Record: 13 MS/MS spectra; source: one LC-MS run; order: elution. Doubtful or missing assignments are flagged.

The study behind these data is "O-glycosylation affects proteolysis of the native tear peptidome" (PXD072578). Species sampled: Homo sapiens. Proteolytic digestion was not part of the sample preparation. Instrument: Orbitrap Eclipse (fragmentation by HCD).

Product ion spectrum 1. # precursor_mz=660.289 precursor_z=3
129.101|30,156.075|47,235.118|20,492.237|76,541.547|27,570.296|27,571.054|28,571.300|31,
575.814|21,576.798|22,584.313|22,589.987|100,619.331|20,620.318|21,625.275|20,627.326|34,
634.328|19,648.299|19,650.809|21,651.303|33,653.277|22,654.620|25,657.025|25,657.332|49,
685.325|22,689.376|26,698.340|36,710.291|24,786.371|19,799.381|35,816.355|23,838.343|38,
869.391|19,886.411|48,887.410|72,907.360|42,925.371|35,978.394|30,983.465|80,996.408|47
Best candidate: (pyro)-QSESTHGQSAPSTGGRQGSH
Confidence: 90%
Also possible: -
Marked peaks: y1 156.08, y7 698.34, y8 799.38, y9 886.41, y10 983.47, y10 2+ 492.24, b8 838.34, b9 925.37, b10 996.41, y9-NH3 869.39, b9-H2O 907.36, b10-H2O 978.39, precursor-NH3 3+ 654.62

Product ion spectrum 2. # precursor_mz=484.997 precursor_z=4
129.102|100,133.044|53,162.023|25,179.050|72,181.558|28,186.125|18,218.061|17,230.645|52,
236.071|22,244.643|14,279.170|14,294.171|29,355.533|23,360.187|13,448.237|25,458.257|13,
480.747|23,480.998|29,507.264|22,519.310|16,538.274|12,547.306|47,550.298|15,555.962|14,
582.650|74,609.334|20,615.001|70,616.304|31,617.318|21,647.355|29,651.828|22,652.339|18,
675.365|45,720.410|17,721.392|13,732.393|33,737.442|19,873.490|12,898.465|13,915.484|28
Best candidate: SGKSFKAGVC(cam)PPKKSAQC(cam)
Confidence: 90%
Also possible: -
Marked peaks: y1 179.05, y8 915.48, y11 2+ 616.30, y12 2+ 651.83, y17 3+ 617.32, b4 360.19, b5 507.26, y8-NH3 898.47, precursor-NH3 4+ 480.75, immonium C(cam) 133.04, precursor-NH3 4+ isotope 481.00

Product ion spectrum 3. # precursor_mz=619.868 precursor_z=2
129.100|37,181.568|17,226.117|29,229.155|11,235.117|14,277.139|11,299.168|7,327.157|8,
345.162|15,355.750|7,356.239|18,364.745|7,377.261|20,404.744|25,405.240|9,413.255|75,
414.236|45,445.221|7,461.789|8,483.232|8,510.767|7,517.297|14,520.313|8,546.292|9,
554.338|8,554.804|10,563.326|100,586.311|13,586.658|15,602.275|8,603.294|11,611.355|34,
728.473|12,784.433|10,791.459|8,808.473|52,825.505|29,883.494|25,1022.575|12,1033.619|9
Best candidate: no reliable match

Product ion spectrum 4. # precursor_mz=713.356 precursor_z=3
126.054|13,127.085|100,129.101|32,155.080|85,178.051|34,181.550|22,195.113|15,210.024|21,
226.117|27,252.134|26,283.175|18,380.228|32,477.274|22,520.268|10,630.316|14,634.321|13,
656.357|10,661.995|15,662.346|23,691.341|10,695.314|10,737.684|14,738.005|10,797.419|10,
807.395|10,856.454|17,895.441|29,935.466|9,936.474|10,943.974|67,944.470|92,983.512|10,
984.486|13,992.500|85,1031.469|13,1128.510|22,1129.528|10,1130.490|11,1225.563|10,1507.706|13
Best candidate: GPPPPGKPQGPPPQGDNKSQSA
Confidence: 90%
Also possible: -
Marked peaks: y5 520.27, y6 634.32, y10 1031.47, y11 1128.51, y12 1225.56, y15 1507.71, y18 2+ 895.44, y19 2+ 943.97, y20 2+ 992.50, y20 3+ 662.00, b2 155.08, b3 252.13, b9 856.45, y19-NH3 2+ 935.47, y20-H2O 2+ 983.51, a2 127.09, int PP 195.11, int PQ 226.12, int PGK 283.18, int PPGK 380.23, y19 2+ isotope 944.47

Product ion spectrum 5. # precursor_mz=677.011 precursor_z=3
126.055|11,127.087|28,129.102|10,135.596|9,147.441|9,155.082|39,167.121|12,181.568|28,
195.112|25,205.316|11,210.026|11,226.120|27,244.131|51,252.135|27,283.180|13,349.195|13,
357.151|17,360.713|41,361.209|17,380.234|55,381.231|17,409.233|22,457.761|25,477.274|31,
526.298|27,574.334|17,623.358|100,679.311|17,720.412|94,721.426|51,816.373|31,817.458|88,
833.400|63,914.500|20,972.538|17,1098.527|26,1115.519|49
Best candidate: GPPPQGGNQPQGPPPPPGKPQ
Confidence: 90%
Also possible: -
Marked peaks: y2 244.13, y5 526.30, y6 623.36, y7 720.41, y8 817.46, y8 2+ 409.23, y9 914.50, y9 2+ 457.76, b2 155.08, b3 252.14, b9 833.40, b12 1115.52, y2-H2O 226.12, b9-NH3 816.37, a2 127.09, int PP 195.11, int QGGN 357.15, int PPGK 380.23, int PPPPGK 574.33

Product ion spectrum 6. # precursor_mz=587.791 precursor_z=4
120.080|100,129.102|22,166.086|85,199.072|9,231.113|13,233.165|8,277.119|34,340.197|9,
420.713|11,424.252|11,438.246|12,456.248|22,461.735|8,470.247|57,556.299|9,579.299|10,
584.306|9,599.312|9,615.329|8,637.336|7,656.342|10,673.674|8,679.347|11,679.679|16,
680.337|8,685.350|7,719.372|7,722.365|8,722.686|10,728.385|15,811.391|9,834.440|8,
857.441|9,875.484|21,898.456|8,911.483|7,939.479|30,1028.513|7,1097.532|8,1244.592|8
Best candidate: KAGKGM(ox)HGGVPGGKQFIENGSEF
Confidence: 90%
Also possible: -
Marked peaks: y1 166.09, b9 2+ 420.71, b10 939.48, b10 2+ 470.25, b17 3+ 556.30, b18 2+ 898.46, b18 3+ 599.31, b19 3+ 637.34, b20 3+ 656.34, b21 3+ 685.35, y2-H2O 277.12, b3-H2O 2+ 120.08, b10-CH4SO 875.48, b10-NH3 2+ 461.74, a10 911.48, int PGGK 340.20, int PGGKQF 615.33

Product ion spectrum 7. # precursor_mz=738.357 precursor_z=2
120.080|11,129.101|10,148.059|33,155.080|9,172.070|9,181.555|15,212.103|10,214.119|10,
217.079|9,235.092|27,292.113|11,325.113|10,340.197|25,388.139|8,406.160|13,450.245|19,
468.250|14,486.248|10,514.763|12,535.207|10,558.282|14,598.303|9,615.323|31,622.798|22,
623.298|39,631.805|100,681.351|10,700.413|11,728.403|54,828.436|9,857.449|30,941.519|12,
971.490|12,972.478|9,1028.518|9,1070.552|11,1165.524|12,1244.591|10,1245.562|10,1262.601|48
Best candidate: GGVPGGKQFIENGSE
Confidence: 99%
Also possible: -
Marked peaks: y1 148.06, y2 235.09, y3 292.11, y4 406.16, y5 535.21, y12 1262.60, y12 2+ 631.81, b3 214.12, b9 828.44, b10 941.52, b11 1070.55, y2-H2O 217.08, y4-H2O 388.14, y12-H2O 1244.59, y12-NH3 1245.56, y12-H2O 2+ 622.80, y12-NH3 2+ 623.30, int PG 155.08, int NG 172.07, int PGG 212.10, int PGGK 340.20, int PGGKQF 615.32, immonium F 120.08

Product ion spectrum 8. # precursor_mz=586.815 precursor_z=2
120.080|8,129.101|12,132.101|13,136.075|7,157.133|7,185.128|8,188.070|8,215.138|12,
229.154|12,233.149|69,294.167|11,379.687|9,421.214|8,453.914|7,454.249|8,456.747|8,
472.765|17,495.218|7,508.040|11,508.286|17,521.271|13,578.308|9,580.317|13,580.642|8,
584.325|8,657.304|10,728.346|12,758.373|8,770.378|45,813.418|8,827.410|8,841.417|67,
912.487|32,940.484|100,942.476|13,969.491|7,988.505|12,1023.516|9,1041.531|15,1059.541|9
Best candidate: IAENRADAVTL
Confidence: 99%
Also possible: -
Marked peaks: y1 132.10, y2 233.15, y9 988.51, y10 1059.54, b2 185.13, b7 770.38, b8 841.42, b8 2+ 421.21, b9 940.48, b10 1041.53, b10 2+ 521.27, y2-H2O 215.14, b10-H2O 1023.52, a2 157.13, a8 813.42, a9 912.49, precursor-NH3 2+ 578.31

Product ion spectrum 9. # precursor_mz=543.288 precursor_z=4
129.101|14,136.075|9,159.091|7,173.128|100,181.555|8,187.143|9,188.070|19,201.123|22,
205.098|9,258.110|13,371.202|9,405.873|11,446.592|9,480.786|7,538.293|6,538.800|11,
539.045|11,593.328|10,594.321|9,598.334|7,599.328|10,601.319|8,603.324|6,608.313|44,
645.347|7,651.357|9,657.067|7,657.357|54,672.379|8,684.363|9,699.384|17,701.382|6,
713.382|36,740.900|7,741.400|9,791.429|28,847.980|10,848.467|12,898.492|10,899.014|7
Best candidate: SLSSTLTLSKADYEKHKVY
Confidence: 90%
Also possible: -
Marked peaks: y12 2+ 740.90, y13 2+ 791.43, y14 2+ 847.98, y15 2+ 898.49, y15 3+ 599.33, y17 3+ 657.36, b2 201.12, b13 2+ 684.36, b12-NH3 2+ 594.32, a2 173.13, precursor-H2O 4+ 538.80, precursor-NH3 4+ 539.05, immonium Y 136.08, y12 2+ isotope 741.40

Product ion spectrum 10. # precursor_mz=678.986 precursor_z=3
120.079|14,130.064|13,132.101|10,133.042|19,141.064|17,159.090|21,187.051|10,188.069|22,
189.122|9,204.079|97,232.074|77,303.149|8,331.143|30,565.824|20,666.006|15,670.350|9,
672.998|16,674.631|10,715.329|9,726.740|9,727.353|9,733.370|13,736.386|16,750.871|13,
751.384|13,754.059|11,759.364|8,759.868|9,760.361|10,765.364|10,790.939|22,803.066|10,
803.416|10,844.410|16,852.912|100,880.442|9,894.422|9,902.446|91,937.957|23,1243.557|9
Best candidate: C(cam)AVGEQELRKC(cam)NQWSGL
Confidence: 90%
Also possible: -
Marked peaks: y1 132.10, y2 189.12, y12 2+ 759.87, y14 2+ 852.91, y15 2+ 902.45, y16 2+ 937.96, b2 232.07, b3 331.14, y12-H2O 2+ 750.87, y14-NH3 2+ 844.41, a1 133.04, a2 204.08, a3 303.15, immonium W 159.09

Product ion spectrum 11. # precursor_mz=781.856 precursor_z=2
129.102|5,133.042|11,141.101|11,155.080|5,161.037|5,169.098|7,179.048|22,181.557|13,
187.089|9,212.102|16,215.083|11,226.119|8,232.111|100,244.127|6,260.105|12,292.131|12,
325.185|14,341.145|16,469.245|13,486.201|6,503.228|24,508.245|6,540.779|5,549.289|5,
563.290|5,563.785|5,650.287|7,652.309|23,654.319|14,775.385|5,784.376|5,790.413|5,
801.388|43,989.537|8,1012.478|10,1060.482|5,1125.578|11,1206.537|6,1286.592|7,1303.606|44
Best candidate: C(cam)VPGADKGQFPNLC(cam)
Confidence: 90%
Also possible: -
Marked peaks: y1 179.05, y2 292.13, y4 503.23, y5 650.29, y11 1206.54, y12 1303.61, y12 2+ 652.31, b2 260.11, b10 1060.48, y1-H2O 161.04, y4-NH3 486.20, y12-NH3 1286.59, a1 133.04, a2 232.11, int PG 155.08, int PN 212.10, int PGA 226.12, int DK 244.13, int PNL 325.19, int PGAD 341.15

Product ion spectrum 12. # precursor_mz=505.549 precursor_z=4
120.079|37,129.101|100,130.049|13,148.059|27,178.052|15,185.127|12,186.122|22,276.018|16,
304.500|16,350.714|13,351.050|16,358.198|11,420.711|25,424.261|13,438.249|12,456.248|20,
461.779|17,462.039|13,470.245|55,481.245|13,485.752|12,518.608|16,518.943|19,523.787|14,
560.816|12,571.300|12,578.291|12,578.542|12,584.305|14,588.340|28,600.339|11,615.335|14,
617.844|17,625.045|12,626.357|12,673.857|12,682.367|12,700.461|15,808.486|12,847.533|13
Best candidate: AGKPVFKFQLAKFKAPLE
Confidence: 60%
Also possible: something else (40%)
Marked peaks: y1 148.06, y3 358.20, y15 3+ 588.34, b6 600.34, y1-H2O 130.05, b3-H2O 2+ 120.08

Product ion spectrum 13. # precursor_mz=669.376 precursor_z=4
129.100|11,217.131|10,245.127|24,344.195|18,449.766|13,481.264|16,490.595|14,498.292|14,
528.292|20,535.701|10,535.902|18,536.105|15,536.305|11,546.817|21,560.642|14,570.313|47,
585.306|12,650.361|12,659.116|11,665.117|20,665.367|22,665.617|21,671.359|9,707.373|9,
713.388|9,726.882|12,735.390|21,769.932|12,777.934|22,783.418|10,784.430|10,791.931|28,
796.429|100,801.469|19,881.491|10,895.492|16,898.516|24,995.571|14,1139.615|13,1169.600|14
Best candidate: (pyro)-QRFSRRPYLPGQLPPPPLYRPR
Confidence: 90%
Also possible: -
Marked peaks: y6 801.47, y7 898.52, y7 2+ 449.77, y8 995.57, y8 2+ 498.29, y9 2+ 546.82, b11 2+ 671.36, b12 2+ 735.39, b12 3+ 490.60, b13 2+ 791.93, b13 3+ 528.29, b14 3+ 560.64, y5-NH3 2+ 344.20, y7-NH3 881.49, b6-H2O 796.43, b12-NH3 2+ 726.88, b13-NH3 2+ 783.42, precursor-NH3 4+ 665.12, int PPPPLY 665.37